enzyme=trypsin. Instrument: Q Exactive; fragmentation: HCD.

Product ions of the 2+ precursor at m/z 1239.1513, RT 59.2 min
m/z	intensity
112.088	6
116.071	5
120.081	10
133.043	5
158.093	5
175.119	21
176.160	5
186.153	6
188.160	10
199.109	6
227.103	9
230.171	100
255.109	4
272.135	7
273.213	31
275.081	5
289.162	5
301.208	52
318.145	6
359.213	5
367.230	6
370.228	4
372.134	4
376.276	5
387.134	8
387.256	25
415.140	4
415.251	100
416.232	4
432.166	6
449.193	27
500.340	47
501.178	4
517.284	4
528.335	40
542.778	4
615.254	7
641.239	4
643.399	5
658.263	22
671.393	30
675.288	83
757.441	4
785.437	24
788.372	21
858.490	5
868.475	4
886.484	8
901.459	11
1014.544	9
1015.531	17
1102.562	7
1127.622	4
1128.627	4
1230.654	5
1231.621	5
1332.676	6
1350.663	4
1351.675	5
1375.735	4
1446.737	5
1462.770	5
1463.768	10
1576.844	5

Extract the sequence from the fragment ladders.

Neutral mass 2476.288 Da (precursor m/z 1239.1513, 2+).

Reading the y ions from the C-terminus, with water plus a proton (19.018) as the start:
y1 175.119: +156.101 = R
y2 289.162: +114.043 = N
y3 449.193: +160.031 = C(+57.02)
y5 675.288: +226.095 = possibly E + P
y6 788.372: +113.084 = L/I
y7 901.459: +113.087 = L/I
y8 1014.544: +113.085 = L/I
y9 1127.622: +113.078 = L/I
y11 1375.735: +248.113 = possibly F + T
y12 1462.770: +87.035 = S
Spacing between the final y ion and MH+: 1014.53 = a gap, left open

b series (read from the N-terminus; start 1.007, a proton):
b1 301.208: +300.201 = A with the terminal +229.16
b2 415.251: +114.043 = N
b3 528.335: +113.084 = L/I
b4 671.393: +143.058 = E(+14.02)
b5 785.437: +114.044 = N
b6 886.484: +101.047 = T
b7 1015.531: +129.047 = E
b8 1102.562: +87.031 = S
b 1463.768: +361.206 = a gap, left open
b 1576.844: +113.076 = L/I

From these steps alone: (+229.16)-ANLE(+14.02)NTES<gap 248.113>LLLL<gap 226.095>C(+57.02)NR. L stands for leucine or isoleucine, which have the same mass.

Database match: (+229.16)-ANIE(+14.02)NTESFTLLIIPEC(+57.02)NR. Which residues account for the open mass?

FT weighs 248.116, for the gap of 248.113.
PE weighs 226.095, for the gap of 226.095.
Peptide mass: 2476.283 Da (calculated).

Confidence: high
Matched peaks: imm(R-NH3) = 112.088, imm(F) = 120.081, imm(C(cam)) = 133.043, y1-NH3 = 158.093, y1 = 175.119, internal-PE-CO = 199.109, internal-PE = 227.103, whole tag = 230.171, y2-NH3 = 272.135, a1 = 273.213, internal-C(+57.02)N = 275.081, y2 = 289.162, b1 = 301.208, internal-PEC(+57.02) = 387.134, a2 = 387.256, b2 = 415.251, y3-NH3 = 432.166, y3 = 449.193, a3 = 500.340, internal-PEC(+57.02)N = 501.178, b3 = 528.335, a4 = 643.399, y5-NH3 = 658.263, b4 = 671.393, y5 = 675.288, a5 = 757.441, b5 = 785.437, y6 = 788.372, a6 = 858.490, b6-H2O = 868.475, b6 = 886.484, y7 = 901.459, y8 = 1014.544, b7 = 1015.531, b8 = 1102.562, y9 = 1127.622, y9 M+1 = 1128.627, b9-H2O = 1231.621, b10-H2O = 1332.676, y11 = 1375.735, b11-NH3 = 1446.737, y12 = 1462.770, b11 = 1463.768, b12 = 1576.844